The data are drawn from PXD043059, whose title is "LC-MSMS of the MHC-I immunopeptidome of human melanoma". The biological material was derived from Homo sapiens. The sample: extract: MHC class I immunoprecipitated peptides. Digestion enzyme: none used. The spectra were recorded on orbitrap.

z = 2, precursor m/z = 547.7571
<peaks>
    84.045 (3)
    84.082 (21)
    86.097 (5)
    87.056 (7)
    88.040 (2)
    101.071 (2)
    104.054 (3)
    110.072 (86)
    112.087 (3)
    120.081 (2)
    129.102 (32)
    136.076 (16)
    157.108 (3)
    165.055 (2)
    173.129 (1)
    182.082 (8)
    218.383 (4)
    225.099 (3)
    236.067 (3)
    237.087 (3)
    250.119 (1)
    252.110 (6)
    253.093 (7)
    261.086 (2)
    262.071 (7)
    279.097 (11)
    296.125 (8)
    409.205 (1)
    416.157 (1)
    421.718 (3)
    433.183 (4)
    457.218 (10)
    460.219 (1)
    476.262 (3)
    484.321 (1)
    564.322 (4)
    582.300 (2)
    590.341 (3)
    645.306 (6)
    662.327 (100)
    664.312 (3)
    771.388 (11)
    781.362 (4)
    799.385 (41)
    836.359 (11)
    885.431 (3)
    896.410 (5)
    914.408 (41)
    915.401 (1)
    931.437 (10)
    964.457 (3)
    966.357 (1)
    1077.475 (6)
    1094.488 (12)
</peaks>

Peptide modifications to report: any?
Negative.

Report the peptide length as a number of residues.
9 residues long.

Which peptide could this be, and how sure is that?
1. RTFAADHNY (almost certain)

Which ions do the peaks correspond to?
182.08 -> y1 | 296.13 -> y2 | 433.18 -> y3 | 476.26 -> b4 | 662.33 -> b6 | 799.39 -> b7 | 457.22 -> b8^2 | 279.10 -> y2-17 | 416.16 -> y3-17 | 896.41 -> b8-17 | 771.39 -> a7 | 225.10 -> DH-28 internal | 252.11 -> HN internal | 253.09 -> DH internal | 87.06 -> immonium N | 88.04 -> immonium D | 110.07 -> immonium H | 112.09 -> immonium R-17 | 120.08 -> immonium F | 136.08 -> immonium Y

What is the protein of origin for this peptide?
Erbin (ERBIN, Q96RT1), residues 325 to 333.